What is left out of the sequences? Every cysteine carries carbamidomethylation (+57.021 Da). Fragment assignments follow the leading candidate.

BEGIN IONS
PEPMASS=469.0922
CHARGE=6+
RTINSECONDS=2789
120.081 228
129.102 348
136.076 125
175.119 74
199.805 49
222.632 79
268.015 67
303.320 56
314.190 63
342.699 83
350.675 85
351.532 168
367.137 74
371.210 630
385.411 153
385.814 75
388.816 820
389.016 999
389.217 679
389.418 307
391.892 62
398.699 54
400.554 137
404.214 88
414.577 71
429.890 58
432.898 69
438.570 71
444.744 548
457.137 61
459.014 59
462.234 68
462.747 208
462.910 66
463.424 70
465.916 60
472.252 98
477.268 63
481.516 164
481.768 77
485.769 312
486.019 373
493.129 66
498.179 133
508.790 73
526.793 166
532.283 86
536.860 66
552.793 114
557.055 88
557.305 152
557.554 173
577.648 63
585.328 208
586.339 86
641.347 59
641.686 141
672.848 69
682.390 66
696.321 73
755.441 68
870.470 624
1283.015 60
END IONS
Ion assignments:
175.119,y1 +R
314.190,y6^2
371.210,y8^2 +GG
444.744,y9^2 +F
508.790,y10^2 +K
414.577,y12^3 +PK
472.252,b4
585.328,b5 +L
755.441,b7 +VA
870.470,b8 +D
641.347,b16^3
120.081,Imm-F
Possible sequences:
#1 DRSLLVADPRRCEPKKFGGPGARAR - probable, 90%
Mods: only the fixed ones; Precursor mass error: +1.9 ppm; Intensity explained: 26%; Cleavages seen: 10 of 24; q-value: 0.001; Specificity: one end was not made by the enzyme; Order not shown by the fragments: D1-L4, V6-A7, P9-E13, P14-K15, P20-A24

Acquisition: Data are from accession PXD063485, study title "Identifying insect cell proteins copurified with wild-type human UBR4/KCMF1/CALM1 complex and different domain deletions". Material from Trichoplusia ni was analysed. Recorded for this sample: strain: High Five cells; material: purified recombinant human UBR4/KCMF1/CALM1 complex with copurified insect proteins; extract: HisTrap affinity and size-exclusion purification. The proteins underwent Asp-N digestion. Instrument: Orbitrap Exploris 480; fragmentation: HCD.